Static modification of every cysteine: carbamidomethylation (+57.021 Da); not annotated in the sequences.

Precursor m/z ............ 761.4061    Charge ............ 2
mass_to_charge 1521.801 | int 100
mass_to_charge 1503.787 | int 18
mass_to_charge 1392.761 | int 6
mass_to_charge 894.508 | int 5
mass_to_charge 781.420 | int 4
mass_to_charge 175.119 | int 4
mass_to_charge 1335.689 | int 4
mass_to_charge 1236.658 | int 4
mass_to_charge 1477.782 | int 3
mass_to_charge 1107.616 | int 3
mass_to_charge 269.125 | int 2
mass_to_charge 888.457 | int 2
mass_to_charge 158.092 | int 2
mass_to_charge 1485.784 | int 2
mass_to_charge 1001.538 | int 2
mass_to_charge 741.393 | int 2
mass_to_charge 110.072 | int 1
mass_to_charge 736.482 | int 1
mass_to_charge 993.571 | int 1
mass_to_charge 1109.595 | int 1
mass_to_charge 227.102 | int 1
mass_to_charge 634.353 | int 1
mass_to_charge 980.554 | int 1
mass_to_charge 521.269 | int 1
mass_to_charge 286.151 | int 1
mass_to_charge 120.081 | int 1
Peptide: ERENVLFLTSGTR, high, 99%
Modifications: none
Elemental formula: C65H108N20O22
Monoisotopic mass: 1520.7947 Da
Error: +1.9 ppm
Share of listed intensity explained: 81%
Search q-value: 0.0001
Protein: Ensconsin (MAP7, Q14244)
Residues: 299-311
Order not shown by the fragments: T9-T12
Fragment annotation:
y1	175.12
y5	521.27
y6	634.35
y7	781.42
y8	894.51
y9	993.57
y10	1107.62
y11	1236.66
y12	1392.76
b2	286.15
b6	741.39
b7	888.46
b8	1001.54
y1-17	158.09
b2-17	269.13
p	1521.80
immonium F	120.08

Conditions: Species of origin: Homo sapiens. Affinity-based chemoproteomics was used to find protein targets of the G9a/GLP inhibitor UNC0638 and its inactive control UNC0737. A biotinylated UNC0638 analogue on streptavidin beads enriched binders from MCF7 or PBMC lysates pre-incubated with DMSO, UNC0638 or UNC0737 as competitors. Lysates competed with 20 µM compound or DMSO, enriched on UNC0965 streptavidin beads, eluted, reduced, alkylated, precipitated, trypsin digested, SPE desalted; nano-UPLC EASY-spray C18, 60 min gradient, Q Exactive DDA top15 HCD, label-free quantification. Conditions of this sample: strain: MCF7; material: whole cell lysate; extract: affinity pull-down on immobilised UNC0965 (biotinylated UNC0638). The protein sample was treated with trypsin for digestion. The experiment used Q Exactive as its mass spectrometer. Fragments with a clear isotope pattern were recalculated as singly charged ions.